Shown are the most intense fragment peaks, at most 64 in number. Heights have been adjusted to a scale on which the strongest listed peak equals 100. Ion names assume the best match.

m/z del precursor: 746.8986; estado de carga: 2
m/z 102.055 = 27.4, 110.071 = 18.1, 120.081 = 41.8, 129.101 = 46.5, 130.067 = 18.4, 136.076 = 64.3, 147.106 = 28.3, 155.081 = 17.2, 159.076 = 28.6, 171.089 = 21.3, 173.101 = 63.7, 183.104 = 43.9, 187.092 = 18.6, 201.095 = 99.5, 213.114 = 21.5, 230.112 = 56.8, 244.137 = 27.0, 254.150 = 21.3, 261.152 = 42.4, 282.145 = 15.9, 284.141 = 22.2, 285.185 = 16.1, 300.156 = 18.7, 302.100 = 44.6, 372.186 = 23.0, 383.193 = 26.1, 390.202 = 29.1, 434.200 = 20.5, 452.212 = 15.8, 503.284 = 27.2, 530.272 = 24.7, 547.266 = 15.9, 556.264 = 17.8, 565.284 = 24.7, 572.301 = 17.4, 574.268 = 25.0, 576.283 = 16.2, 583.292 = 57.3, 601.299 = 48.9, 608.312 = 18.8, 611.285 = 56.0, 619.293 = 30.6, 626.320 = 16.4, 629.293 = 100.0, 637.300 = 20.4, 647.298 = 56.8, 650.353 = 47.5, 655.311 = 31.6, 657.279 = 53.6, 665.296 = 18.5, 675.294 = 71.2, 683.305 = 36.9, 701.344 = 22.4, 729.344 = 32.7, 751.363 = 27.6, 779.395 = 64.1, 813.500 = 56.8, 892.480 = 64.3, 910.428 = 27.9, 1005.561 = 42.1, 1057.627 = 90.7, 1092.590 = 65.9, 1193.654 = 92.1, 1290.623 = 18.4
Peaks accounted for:
a_1: 102.055
imm F: 120.081
y_1-H2O: 129.101
y_2: 261.152
b_3-H2O: 282.145
b_3: 300.156
y_3-H2O: 372.186
b_4-H2O: 383.193
y_3: 390.202
y_4: 503.284
y_5: 650.353
y_6: 779.395
y_7: 892.480
y_8: 1005.561
y_9: 1092.590
y_10: 1193.654
Peptide candidates:
1. EAVTSLLEFLENK, probability 99%
Modifications: none
Error: +0.4 ppm
Neutral mass: 1491.783 Da
Order not fixed by the main ion series: E1-V3, N12-K13

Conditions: The sample was digested using trypsin.